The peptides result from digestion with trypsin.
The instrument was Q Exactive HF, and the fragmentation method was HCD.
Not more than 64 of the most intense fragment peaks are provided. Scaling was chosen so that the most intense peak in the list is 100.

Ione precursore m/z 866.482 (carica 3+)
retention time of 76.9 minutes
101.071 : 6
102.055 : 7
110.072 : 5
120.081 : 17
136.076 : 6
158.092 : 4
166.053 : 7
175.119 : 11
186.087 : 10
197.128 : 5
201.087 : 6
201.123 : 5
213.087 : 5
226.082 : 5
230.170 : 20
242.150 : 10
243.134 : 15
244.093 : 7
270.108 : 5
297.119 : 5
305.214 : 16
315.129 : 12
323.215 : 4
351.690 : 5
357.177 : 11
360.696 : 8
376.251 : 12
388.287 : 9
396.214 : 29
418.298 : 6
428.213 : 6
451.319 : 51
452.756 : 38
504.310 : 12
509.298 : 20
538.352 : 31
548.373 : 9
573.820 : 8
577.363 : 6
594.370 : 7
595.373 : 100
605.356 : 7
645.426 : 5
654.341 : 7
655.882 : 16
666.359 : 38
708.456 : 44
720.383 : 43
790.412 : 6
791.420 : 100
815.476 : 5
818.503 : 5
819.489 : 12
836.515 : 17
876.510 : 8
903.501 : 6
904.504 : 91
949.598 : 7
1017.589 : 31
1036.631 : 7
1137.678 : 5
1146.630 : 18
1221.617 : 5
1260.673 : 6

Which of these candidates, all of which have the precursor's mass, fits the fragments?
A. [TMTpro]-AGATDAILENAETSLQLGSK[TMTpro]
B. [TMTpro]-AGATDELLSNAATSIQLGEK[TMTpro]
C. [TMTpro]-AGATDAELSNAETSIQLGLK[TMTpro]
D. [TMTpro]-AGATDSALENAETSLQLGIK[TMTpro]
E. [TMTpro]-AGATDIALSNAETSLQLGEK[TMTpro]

A, namely [TMTpro]-AGATDAILENAETSLQLGSK[TMTpro]. b and y ions matched to peaks: 17 for A, 5 for B, 6 for C, 5 for D and 7 for E.

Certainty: 99%
Fragment ions:
451.32 y1 +K[TMTpro]
538.35 y2 +S
595.37 y3 +G
708.46 y4 +L
836.52 y5 +Q
949.60 y6 +L
1036.63 y7 +S
1137.68 y8 +T
376.25 b1 +[TMTpro]-A
504.31 b3 +GA
605.36 b4 +T
720.38 b5 +D
791.42 b6 +A
904.50 b7 +I
1017.59 b8 +L
1146.63 b9 +E
1260.67 b10 +N
577.36 y3-H2O
818.50 y5-H2O
819.49 y5-NH3
876.51 a7
158.09 int. NA-CO
186.09 int. NA
201.09 int. AE
201.12 int. SL
226.08 int. EN-H2O
242.15 int. LQ
243.13 int. LE
244.09 int. EN
297.12 int. ENA-H2O
315.13 int. ENA
357.18 int. LEN
428.21 int. LENA
101.07 Imm-Q
102.06 Imm-E
305.21 cleaved tag